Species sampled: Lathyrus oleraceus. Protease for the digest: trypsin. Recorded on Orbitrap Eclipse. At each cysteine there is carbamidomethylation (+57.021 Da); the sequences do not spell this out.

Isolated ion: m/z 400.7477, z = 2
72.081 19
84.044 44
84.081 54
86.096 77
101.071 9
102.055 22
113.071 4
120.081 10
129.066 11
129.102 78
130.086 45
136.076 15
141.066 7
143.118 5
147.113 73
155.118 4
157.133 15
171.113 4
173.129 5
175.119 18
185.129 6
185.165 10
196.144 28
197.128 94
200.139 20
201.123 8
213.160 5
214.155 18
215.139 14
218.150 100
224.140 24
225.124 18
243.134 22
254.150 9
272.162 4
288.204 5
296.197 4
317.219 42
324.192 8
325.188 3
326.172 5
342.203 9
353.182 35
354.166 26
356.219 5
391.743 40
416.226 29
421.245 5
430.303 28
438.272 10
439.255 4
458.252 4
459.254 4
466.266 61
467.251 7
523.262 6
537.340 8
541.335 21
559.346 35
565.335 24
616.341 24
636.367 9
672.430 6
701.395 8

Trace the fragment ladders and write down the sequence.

Converting the precursor at m/z 400.7477 (2+) to neutral mass gives 799.481 Da.

The y series is read from the C-terminus and starts from water plus a proton (19.018):
y1 147.113: +128.095 = K
y2 218.150: +71.037 = A
y3 317.219: +99.069 = V
y4 430.303: +113.084 = L/I
y5 559.346: +129.043 = E
y6 672.430: +113.084 = L/I
How far from the last y ion to MH+? 128.06 = Q

The matching sequence is QLELVAK, which has a calculated mass of 799.480 Da. The ladders do not distinguish L from I.

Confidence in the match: 0.99
Matched peaks:
m/z 147.113: y1
m/z 218.150: y2
m/z 317.219: y3
m/z 430.303: y4
m/z 559.346: y5
m/z 672.430: y6
m/z 129.102: y1-H2O
m/z 130.086: y1-NH3
m/z 200.139: y2-H2O
m/z 201.123: y2-NH3
m/z 541.335: y5-H2O
m/z 224.140: b2-H2O
m/z 225.124: b2-NH3
m/z 353.182: b3-H2O
m/z 354.166: b3-NH3
m/z 466.266: b4-H2O
m/z 467.251: b4-NH3
m/z 565.335: b5-H2O
m/z 636.367: b6-H2O
m/z 101.071: a1
m/z 214.155: a2
m/z 391.743: prec-H2O++
m/z 143.118: internal VA-CO
m/z 171.113: internal VA
m/z 185.165: internal LV-CO
m/z 213.160: internal LV
m/z 215.139: internal LE-CO
m/z 243.134: internal LE
m/z 324.192: internal ELV-H2O
m/z 342.203: internal ELV
m/z 356.219: internal LEL
m/z 72.081: imm. V
m/z 84.044: imm. E-H2O
m/z 84.081: imm. K-NH3
m/z 86.096: imm. L/I
m/z 102.055: imm. E